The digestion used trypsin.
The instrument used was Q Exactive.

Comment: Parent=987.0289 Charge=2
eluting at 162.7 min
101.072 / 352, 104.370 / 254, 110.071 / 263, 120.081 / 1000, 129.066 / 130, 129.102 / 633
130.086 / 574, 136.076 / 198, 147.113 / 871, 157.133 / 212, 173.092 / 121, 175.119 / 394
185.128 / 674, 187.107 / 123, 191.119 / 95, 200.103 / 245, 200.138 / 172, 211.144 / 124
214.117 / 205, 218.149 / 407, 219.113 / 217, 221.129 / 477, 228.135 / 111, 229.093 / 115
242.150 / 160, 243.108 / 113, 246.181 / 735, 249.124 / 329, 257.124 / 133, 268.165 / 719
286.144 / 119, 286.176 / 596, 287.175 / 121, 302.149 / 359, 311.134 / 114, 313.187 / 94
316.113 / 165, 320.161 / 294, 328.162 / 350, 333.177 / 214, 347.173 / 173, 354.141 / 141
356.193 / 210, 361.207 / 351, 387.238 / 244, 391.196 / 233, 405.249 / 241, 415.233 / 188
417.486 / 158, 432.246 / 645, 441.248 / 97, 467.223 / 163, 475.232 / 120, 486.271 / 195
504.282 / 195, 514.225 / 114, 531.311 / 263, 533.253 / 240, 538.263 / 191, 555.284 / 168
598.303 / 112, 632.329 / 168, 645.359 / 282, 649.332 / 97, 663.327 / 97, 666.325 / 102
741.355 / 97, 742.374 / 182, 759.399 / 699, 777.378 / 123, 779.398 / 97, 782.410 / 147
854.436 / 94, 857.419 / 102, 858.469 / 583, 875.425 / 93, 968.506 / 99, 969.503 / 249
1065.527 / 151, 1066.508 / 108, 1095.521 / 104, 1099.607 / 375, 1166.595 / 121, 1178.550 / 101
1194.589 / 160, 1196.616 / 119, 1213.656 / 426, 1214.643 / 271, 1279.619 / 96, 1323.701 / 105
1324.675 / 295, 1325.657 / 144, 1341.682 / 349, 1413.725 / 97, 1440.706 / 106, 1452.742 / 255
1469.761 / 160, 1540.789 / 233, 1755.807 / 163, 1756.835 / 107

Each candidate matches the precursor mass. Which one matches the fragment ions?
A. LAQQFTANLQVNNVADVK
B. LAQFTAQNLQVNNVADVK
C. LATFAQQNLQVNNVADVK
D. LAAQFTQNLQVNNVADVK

C: LATFAQQNLQVNNVADVK. In terms of matched b and y ions, the counts are 14 for A, 14 for B, 17 for C and 13 for D.

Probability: 0.99
Ion assignments:
101.072	imm. Q
120.081	imm. F
129.102	y1-H2O
130.086	y1-NH3
147.113	y1
157.133	a2
173.092	int. AT
185.128	b2
191.119	int. FA-CO
200.103	int. AQ
200.138	int. NL-CO
214.117	int. VN
219.113	int. FA
221.129	int. TF-CO
228.135	int. NL
229.093	int. NN
242.150	int. LQ
243.108	int. QN
246.181	y2
249.124	int. TF
257.124	int. QQ
268.165	b3-H2O
286.176	b3
302.149	int. ATF-H2O
320.161	int. ATF
328.162	int. AQQ
347.173	int. FAQ
356.193	int. QNL
361.207	y3
391.196	int. ATFA
415.233	b4-H2O
432.246	y4
475.232	int. FAQQ
486.271	b5-H2O
504.282	b5
531.311	y5
632.329	b6
645.359	y6
742.374	b7-H2O
759.399	y7
857.419	b8-NH3
858.469	y8
968.506	y9-H2O
969.503	b9-H2O
1099.607	y10
1196.616	y11-NH3
1213.656	y11
1214.643	b11
1323.701	y12-H2O
1324.675	y12-NH3
1452.742	y13-NH3
1469.761	y13
1540.789	y14